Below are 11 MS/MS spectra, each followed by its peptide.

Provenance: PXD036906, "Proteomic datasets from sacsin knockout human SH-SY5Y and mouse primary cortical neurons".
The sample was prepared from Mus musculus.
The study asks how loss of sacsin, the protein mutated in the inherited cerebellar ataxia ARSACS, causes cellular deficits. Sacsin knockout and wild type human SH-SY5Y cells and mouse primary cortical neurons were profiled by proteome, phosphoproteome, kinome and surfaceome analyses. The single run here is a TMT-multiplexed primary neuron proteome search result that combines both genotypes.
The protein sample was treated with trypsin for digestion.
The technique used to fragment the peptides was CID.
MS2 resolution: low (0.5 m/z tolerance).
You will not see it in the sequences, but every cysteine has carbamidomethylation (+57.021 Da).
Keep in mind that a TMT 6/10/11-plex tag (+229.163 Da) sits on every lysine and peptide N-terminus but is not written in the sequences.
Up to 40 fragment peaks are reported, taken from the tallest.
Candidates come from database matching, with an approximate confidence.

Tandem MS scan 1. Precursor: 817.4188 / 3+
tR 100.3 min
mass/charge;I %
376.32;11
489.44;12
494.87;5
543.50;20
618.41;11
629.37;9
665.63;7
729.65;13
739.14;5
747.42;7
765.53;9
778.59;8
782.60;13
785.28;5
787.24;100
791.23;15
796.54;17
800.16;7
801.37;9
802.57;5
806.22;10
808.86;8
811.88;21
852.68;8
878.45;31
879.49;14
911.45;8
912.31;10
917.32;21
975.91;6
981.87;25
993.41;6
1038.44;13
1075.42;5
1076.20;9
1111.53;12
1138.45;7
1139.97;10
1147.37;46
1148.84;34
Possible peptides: {"AAQEANRDLMQDMEELK": "99%"}
Mods: only the fixed ones
Bond coverage: 11 of 16
Measured neutral mass: 2449.235 Da
Order not shown by the fragments: A2-Q3, A5-D8, L9-M10
What each peak is: 376.32 is y1 +K | 489.44 is y2 +L | 618.41 is y3 +E | 747.42 is y4 +E | 878.45 is y5 +M | 993.41 is y6 +D | 911.45 is y13²⁺ | 975.91 is y14²⁺ +E | 1075.42 is y16²⁺ +AQ | 629.37 is b4 | 543.50 is b8²⁺ | 665.63 is b10²⁺ +LM | 729.65 is b11²⁺ +Q | 787.24 is b12²⁺ +D | 852.68 is b13²⁺ +M | 917.32 is b14²⁺ +E | 981.87 is b15²⁺ +E | 1038.44 is b16²⁺ +L | 879.49 is y5 isotope

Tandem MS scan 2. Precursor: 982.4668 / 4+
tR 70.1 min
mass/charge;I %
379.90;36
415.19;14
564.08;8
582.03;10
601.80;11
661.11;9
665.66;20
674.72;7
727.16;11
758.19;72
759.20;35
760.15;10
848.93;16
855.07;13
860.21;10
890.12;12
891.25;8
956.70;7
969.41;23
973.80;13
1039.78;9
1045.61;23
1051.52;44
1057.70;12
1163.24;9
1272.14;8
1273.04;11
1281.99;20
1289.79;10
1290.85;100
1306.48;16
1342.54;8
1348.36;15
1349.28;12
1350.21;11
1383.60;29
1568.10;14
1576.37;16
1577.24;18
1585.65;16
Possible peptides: {"GQPGSAYDGTGQPSAAYLSMSQGAVANANSTPPPYER": "90%"}
Mods: only the fixed ones
Bond coverage: 10 of 36
Measured neutral mass: 3925.838 Da
Order not shown by the fragments: G1-Q2, P3-A6, D8-T10, G11-Q12, P13-Y17, L18-V25, A26-T31, P34-R37
What each peak is: 564.08 is y4 | 661.11 is y5 +P | 758.19 is y6 +P | 379.90 is y6²⁺ | 1045.61 is y20²⁺ | 1289.79 is y25²⁺ | 415.19 is b2 +GQ | 727.16 is b6 | 890.12 is b7 +Y | 1163.24 is b10 +DGT | 1348.36 is b12 +GQ | 674.72 is b12²⁺ | 1306.48 is b25²⁺ | 1585.65 is b15-H2O or b31²⁺ | 759.20 is y6 isotope | 891.25 is b7 isotope | 1349.28 is b12 isotope

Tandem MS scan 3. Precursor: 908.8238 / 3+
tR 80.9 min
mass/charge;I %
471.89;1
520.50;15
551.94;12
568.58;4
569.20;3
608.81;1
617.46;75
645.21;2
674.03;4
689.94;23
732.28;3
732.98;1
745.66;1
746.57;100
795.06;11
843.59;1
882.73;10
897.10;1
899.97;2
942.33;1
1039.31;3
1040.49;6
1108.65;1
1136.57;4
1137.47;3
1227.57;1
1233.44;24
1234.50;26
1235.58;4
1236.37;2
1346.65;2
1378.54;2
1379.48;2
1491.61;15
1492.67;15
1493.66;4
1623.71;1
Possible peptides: {"RDSSALQDLYIPPPPAEPYIPR": "90%"}
Mods: only the fixed ones
Bond coverage: 6 of 21
Measured neutral mass: 2723.450 Da
Order not shown by the fragments: R1-D8, L9-Y10, P14-E17, P18-R22
What each peak is: 1039.31 is y9 | 520.50 is y9²⁺ | 1136.57 is y10 +P | 568.58 is y10²⁺ | 1233.44 is y11 +P | 617.46 is y11²⁺ | 1346.65 is y12 +I | 674.03 is y12²⁺ | 551.94 is b8²⁺ | 1378.54 is b10 +LY | 689.94 is b10²⁺ | 1491.61 is b11 +I | 746.57 is b11²⁺ | 795.06 is b12²⁺ +P | 1040.49 is b17²⁺ | 1492.67 is y13-NH3 | 882.73 is b14-H2O²⁺ | 1137.47 is y10 isotope | 1379.48 is b10 isotope | 1493.66 is y13-NH3 isotope

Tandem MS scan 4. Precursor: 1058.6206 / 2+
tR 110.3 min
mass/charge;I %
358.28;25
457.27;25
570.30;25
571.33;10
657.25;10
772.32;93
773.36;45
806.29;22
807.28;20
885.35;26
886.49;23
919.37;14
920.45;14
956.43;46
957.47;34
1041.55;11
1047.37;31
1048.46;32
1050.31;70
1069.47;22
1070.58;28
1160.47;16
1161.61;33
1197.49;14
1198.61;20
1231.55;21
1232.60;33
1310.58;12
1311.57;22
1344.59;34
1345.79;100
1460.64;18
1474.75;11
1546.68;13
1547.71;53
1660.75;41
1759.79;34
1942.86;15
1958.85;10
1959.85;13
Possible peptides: {"QVLSDLAIQIYQQLVR": "99%"}
Mods: only the fixed ones
Bond coverage: 10 of 15
Measured neutral mass: 2115.227 Da
Order not shown by the fragments: Y11-R16
What each peak is: 806.29 is y6 | 919.37 is y7 +I | 1047.37 is y8 +Q | 1160.47 is y9 +I | 1231.55 is y10 +A | 1344.59 is y11 +L | 1546.68 is y13 +SD | 358.28 is b1 +Q | 457.27 is b2 +V | 570.30 is b3 +L | 657.25 is b4 +S | 772.32 is b5 +D | 885.35 is b6 +L | 956.43 is b7 +A | 1069.47 is b8 +I | 1197.49 is b9 +Q | 1310.58 is b10 +I | 1041.55 is a8 | 1050.31 is p-NH3²⁺ | 571.33 is b3 isotope | 773.36 is b5 isotope | 957.47 is b7 isotope

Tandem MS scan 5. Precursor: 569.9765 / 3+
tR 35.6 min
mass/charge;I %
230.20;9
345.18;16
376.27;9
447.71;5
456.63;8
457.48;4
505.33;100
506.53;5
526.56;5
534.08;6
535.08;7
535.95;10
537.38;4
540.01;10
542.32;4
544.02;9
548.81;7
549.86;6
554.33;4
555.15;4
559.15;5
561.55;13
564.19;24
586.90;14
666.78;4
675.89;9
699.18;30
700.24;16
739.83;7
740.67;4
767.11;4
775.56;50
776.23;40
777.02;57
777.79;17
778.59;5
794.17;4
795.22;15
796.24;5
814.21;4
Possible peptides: {"KFCDYCK": "99%"}
Mods: only the fixed ones
Bond coverage: 5 of 6
Measured neutral mass: 1706.908 Da
Order not shown by the fragments: F2-C3
What each peak is: 376.27 is y1 +K | 535.95 is y2 +C | 699.18 is y3 +Y | 814.21 is y4 +D | 561.55 is y6²⁺ +FC | 447.71 is b3²⁺ +KFC | 505.33 is b4²⁺ +D | 586.90 is b5²⁺ +Y | 666.78 is b6²⁺ +C | 564.19 is p-H2O³⁺ | 700.24 is y3 isotope

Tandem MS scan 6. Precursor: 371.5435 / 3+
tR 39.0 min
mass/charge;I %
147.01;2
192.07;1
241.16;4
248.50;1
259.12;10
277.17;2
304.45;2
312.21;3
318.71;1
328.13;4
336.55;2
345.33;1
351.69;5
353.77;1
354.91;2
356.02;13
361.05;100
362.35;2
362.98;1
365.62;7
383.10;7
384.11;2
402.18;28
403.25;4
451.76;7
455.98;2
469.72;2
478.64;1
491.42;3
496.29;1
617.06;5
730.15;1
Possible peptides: {"GWSGLAHR": "90%"}
Mods: only the fixed ones
Bond coverage: 2 of 7
Measured neutral mass: 1111.609 Da
Order not shown by the fragments: G1-L5, H7-R8
What each peak is: 312.21 is y2 +HR | 383.10 is y3 +A | 259.12 is a1 | 384.11 is y3 isotope

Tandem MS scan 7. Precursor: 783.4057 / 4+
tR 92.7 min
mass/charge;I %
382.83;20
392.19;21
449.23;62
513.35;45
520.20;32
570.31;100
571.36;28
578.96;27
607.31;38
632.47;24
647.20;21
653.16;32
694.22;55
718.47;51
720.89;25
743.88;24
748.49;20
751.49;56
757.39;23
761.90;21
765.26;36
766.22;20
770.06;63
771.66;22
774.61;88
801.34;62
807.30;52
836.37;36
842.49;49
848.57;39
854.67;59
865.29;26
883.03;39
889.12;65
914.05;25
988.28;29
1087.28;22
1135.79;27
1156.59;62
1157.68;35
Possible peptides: {"LVQPPPPPTPPEATPAVTGTSTASSAGGCR": "90%"}
Mods: only the fixed ones
Bond coverage: 10 of 29
Measured neutral mass: 3129.594 Da
Order not shown by the fragments: L1-Q3, P8-T9, P10-T22, G28-R30
What each peak is: 392.19 is y3 +GCR | 449.23 is y4 +G | 520.20 is y5 +A | 607.31 is y6 +S | 694.22 is y7 +S | 765.26 is y8 +A | 988.28 is y21²⁺ | 1087.28 is y23²⁺ +PT | 1135.79 is y24²⁺ +P | 570.31 is b3 +LVQ | 1156.59 is b9 | 578.96 is b9²⁺ | 571.36 is b3 isotope | 766.22 is y8 isotope | 1157.68 is b9 isotope

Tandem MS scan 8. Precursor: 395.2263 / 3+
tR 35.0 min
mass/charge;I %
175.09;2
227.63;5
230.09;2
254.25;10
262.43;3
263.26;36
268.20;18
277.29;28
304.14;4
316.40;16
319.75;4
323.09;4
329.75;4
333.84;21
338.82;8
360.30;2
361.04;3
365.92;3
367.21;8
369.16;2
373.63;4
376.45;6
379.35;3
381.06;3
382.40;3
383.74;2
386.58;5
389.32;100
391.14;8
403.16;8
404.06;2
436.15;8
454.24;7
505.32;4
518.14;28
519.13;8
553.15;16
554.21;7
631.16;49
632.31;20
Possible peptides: {"HSVLDVER": "99%"}
Mods: only the fixed ones
Bond coverage: 7 of 7
Measured neutral mass: 1182.657 Da
Order not shown by the fragments: none
What each peak is: 175.09 is y1 +R | 304.14 is y2 +E | 403.16 is y3 +V | 518.14 is y4 +D | 631.16 is y5 +L | 316.40 is y5²⁺ | 367.21 is b1 +H | 454.24 is b2 +S | 553.15 is b3 +V | 277.29 is b3²⁺ | 333.84 is b4²⁺ +L | 391.14 is b5²⁺ +D | 505.32 is b7²⁺ +VE | 436.15 is b2-H2O | 389.32 is p-H2O³⁺ | 404.06 is y3 isotope | 519.13 is y4 isotope | 554.21 is b3 isotope | 632.31 is y5 isotope

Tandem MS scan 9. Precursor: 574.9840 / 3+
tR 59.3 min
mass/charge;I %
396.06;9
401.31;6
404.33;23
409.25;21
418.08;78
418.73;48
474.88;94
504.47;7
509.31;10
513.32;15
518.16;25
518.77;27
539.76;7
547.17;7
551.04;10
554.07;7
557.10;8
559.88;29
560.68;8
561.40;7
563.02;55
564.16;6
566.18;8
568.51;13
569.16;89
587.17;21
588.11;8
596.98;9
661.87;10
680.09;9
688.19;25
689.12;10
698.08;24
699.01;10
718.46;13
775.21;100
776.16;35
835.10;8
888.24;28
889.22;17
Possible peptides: {"YGFTHLSTGELLR": "99%"}
Mods: only the fixed ones
Bond coverage: 7 of 12
Measured neutral mass: 1721.930 Da
Order not shown by the fragments: Y1-T4, G9-E10, L12-R13
What each peak is: 587.17 is y5 | 688.19 is y6 +T | 775.21 is y7 +S | 888.24 is y8 +L | 513.32 is y9²⁺ +H | 698.08 is b4 | 835.10 is b5 +H | 418.08 is b5²⁺ | 474.88 is b6²⁺ +L | 518.16 is b7²⁺ +S | 661.87 is b10²⁺ +TGE | 718.46 is b11²⁺ +L | 680.09 is b4-H2O | 509.31 is b7-H2O²⁺ | 689.12 is y6 isotope | 699.01 is b4 isotope | 776.16 is y7 isotope | 889.22 is y8 isotope

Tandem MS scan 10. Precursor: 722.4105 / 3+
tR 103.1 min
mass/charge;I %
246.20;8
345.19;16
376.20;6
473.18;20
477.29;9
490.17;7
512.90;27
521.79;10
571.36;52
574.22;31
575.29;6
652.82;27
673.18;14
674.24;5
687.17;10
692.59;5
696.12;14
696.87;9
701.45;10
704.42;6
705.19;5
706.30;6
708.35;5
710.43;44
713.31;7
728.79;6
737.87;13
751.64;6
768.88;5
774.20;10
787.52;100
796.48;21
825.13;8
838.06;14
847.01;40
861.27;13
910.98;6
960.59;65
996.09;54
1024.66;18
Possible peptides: {"LFPPTVSAVYSTVTQVAR": "99%"}
Mods: only the fixed ones
Bond coverage: 11 of 17
Measured neutral mass: 2164.210 Da
Order not shown by the fragments: L1-F2, P3-A8
What each peak is: 246.20 is y2 +AR | 345.19 is y3 +V | 473.18 is y4 +Q | 574.22 is y5 +T | 673.18 is y6 +V | 774.20 is y7 +T | 861.27 is y8 +S | 512.90 is y9²⁺ +Y | 490.17 is b2 +LF | 521.79 is b8²⁺ | 571.36 is b9²⁺ +V | 652.82 is b10²⁺ +Y | 696.12 is b11²⁺ +S | 796.48 is b13²⁺ +TV | 847.01 is b14²⁺ +T | 910.98 is b15²⁺ +Q | 960.59 is b16²⁺ +V | 996.09 is b17²⁺ +A | 737.87 is b12-H2O²⁺ | 787.52 is b13-H2O²⁺ | 838.06 is b14-H2O²⁺ or y16²⁺ | 1024.66 is y9 or b8-H2O | 575.29 is y5 isotope | 674.24 is y6 isotope

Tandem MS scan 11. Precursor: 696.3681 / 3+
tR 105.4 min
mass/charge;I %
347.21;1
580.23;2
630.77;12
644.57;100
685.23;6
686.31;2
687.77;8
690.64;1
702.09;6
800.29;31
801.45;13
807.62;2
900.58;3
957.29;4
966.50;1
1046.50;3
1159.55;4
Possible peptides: {"NILDDFREAYFWLR": "90%"}
Mods: only the fixed ones
Bond coverage: 4 of 13
Measured neutral mass: 2086.082 Da
Order not shown by the fragments: N1-D4, F6-W12
What each peak is: 644.57 is y9²⁺ | 702.09 is y10²⁺ +D | 685.23 is b4 | 800.29 is b5 +D | 900.58 is b12²⁺ | 957.29 is b13²⁺ +L | 686.31 is b4 isotope | 801.45 is b5 isotope